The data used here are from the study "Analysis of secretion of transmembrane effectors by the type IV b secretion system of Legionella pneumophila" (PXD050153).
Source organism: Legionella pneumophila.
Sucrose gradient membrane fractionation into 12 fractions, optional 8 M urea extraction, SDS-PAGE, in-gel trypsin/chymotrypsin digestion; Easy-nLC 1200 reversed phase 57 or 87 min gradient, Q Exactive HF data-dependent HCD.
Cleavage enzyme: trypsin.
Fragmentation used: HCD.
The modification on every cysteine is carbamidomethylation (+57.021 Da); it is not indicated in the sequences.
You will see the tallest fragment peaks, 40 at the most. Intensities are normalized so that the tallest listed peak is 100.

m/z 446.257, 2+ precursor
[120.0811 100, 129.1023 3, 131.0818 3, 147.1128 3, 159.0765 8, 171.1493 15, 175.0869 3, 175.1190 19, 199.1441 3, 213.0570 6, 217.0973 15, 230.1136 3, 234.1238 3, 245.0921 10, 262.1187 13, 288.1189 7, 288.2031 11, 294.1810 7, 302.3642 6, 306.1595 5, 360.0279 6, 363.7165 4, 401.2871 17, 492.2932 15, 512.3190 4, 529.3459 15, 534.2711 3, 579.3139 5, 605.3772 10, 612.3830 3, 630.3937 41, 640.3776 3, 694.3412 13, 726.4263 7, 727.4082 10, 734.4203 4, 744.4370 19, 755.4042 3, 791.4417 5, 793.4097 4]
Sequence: FNTQLLR
Match probability: 0.99
Intensity explained: 64% | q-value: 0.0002 | Protein's organism: Legionella pneumophila | Observed mass: 890.499 Da | Termini: one end was not made by the enzyme
Peak annotations: 120.08 immonium F, 175.12 y1, 230.11 internal TQ, 234.12 a2, 245.09 b2-NH3, 262.12 b2, 288.20 y2, 363.72 y6-H2O 2+, 401.29 y3, 512.32 y4-NH3, 529.35 y4, 612.38 y5-H2O, 630.39 y5, 726.43 y6-H2O, 727.41 y6-NH3, 744.44 y6